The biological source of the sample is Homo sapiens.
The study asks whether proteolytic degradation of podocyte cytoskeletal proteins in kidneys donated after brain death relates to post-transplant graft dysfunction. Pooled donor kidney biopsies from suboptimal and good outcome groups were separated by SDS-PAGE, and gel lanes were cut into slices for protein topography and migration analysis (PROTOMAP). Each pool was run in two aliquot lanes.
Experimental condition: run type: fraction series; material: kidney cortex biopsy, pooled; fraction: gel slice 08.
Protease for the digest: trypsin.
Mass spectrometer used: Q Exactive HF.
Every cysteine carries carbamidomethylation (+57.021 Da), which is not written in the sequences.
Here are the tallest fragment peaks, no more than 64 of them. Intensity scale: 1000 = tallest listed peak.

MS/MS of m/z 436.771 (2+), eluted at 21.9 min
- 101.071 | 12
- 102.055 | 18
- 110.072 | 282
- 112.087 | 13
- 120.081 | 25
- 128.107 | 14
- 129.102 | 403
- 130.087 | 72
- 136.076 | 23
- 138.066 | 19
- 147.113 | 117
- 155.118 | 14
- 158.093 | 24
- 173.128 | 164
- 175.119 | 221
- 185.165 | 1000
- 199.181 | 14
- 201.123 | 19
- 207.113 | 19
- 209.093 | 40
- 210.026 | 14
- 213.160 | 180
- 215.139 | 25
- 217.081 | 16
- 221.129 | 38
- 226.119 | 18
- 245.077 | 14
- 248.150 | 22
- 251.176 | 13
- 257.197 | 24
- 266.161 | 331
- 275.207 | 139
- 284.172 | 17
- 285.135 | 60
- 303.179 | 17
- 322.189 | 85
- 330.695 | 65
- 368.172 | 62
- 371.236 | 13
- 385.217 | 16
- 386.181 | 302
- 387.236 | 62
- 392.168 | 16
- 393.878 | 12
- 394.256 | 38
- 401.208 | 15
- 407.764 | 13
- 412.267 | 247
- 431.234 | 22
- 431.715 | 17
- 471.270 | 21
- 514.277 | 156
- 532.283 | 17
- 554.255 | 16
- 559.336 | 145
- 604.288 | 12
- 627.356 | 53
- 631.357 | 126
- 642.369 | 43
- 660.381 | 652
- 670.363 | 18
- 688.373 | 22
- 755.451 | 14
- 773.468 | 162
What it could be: {"VITFHKK": "secure"}
Mods: none | Theoretical neutral mass: 871.5280 Da | Intensity explained: 78% | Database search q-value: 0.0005 | Source protein: Heat shock 70 kDa protein 4L (HSPA4L, O95757) | Residues: 431-437 | Neutral mass: 871.527 Da
Annotation:
147.11  y(1)
275.21  y(2)
412.27  y(3)
559.34  y(4)
660.38  y(5)
330.70  y(5)²⁺
773.47  y(6)
387.24  y(6)²⁺
213.16  b(2)
129.10  y(1)-H2O
130.09  y(1)-NH3
257.20  y(2)-H2O
394.26  y(3)-H2O
642.37  y(5)-H2O
755.45  y(6)-H2O
185.17  a(2)
215.14  IT internal
266.16  HK internal
285.14  FH internal
368.17  TFH-H2O internal
386.18  TFH internal
514.28  TFHK internal
110.07  immonium H
120.08  immonium F